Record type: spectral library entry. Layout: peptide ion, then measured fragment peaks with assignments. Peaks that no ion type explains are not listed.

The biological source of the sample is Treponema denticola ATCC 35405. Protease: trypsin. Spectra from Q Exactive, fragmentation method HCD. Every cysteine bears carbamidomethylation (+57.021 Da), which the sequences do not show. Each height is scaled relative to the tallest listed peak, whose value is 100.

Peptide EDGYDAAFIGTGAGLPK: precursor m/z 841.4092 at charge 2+
  120.081,18 (immonium F)
  129.103,23 (y(1)-H2O)
  130.087,7 (y(1)-NH3)
  136.076,100 (immonium Y)
  147.113,15 (y(1))
  159.077,5 (internal GT)
  187.072,8 (internal DA)
  193.097,17 (internal GY-CO)
  217.082,5 (a(2))
  219.113,4 (internal AF)
  221.092,7 (internal GY)
  226.155,16 (y(2)-H2O)
  227.067,31 (b(2)-H2O)
  244.166,79 (y(2))
  245.077,9 (b(2))
  258.109,13 (internal DAA)
  279.098,8 (internal YD)
  284.088,9 (b(3)-H2O)
  287.135,5 (internal GTGA)
  290.150,5 (internal AAF)
  299.172,4 (internal GAGL)
  302.099,13 (b(3))
  336.119,19 (internal DGY)
  357.251,7 (y(3))
  405.180,6 (internal DAAF)
  414.273,13 (y(4))
  447.151,8 (b(4)-H2O)
  451.147,6 (internal DGYD)
  485.312,5 (y(5))
  542.333,15 (y(6))
  562.178,19 (b(5)-H2O)
  633.215,9 (b(6)-H2O)
  643.380,6 (y(7))
  700.399,32 (y(8))
  813.482,16 (y(9))
  960.554,13 (y(10))
  1031.593,10 (y(11))
  1102.630,5 (y(12))
  1217.657,5 (y(13))
How sure: very high

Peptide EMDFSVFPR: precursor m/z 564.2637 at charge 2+
  120.081,100 (immonium F)
  158.092,6 (y(1)-NH3)
  175.119,23 (y(1))
  217.099,4 (internal FS-H2O)
  233.096,15 (a(2))
  235.107,14 (internal FS)
  243.080,15 (b(2)-H2O)
  255.146,24 (y(2)-NH3)
  272.173,18 (y(2))
  303.177,5 (y(5)(2+))
  332.125,7 (internal DFS-H2O)
  350.134,4 (internal DFS)
  358.107,10 (b(3)-H2O)
  402.215,7 (y(3)-NH3)
  419.241,19 (y(3))
  518.309,16 (y(4))
  605.342,38 (y(5))
  752.409,21 (y(6))
  867.437,19 (y(7))
How sure: very high

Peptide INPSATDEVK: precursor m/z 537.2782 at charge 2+
  129.102,69 (y(1)-H2O)
  130.086,35 (y(1)-NH3)
  147.113,56 (y(1))
  157.097,31 (internal PS-CO)
  159.077,8 (internal SA)
  167.082,20 (internal PS-H2O)
  185.092,30 (internal PS)
  200.140,25 (a(2))
  211.108,53 (b(2)-NH3)
  217.082,17 (internal TD)
  228.135,62 (b(2))
  238.119,21 (internal PSA-H2O)
  245.077,21 (internal DE)
  246.181,57 (y(2))
  256.130,18 (internal PSA)
  344.144,10 (internal DEV)
  346.125,28 (internal TDE)
  357.177,15 (internal PSAT)
  357.214,23 (y(3)-H2O)
  375.150,7 (internal SATD)
  375.224,21 (y(3))
  423.714,38 (y(8)(2+))
  445.195,8 (internal TDEV)
  472.203,39 (internal PSATD)
  490.251,25 (y(4))
  591.299,36 (y(5))
  601.247,33 (internal PSATDE)
  662.336,45 (y(6))
  682.306,8 (b(7)-NH3)
  731.361,12 (y(7)-H2O)
  749.368,100 (y(7))
  828.413,10 (y(8)-H2O)
  846.420,94 (y(8))
How sure: very high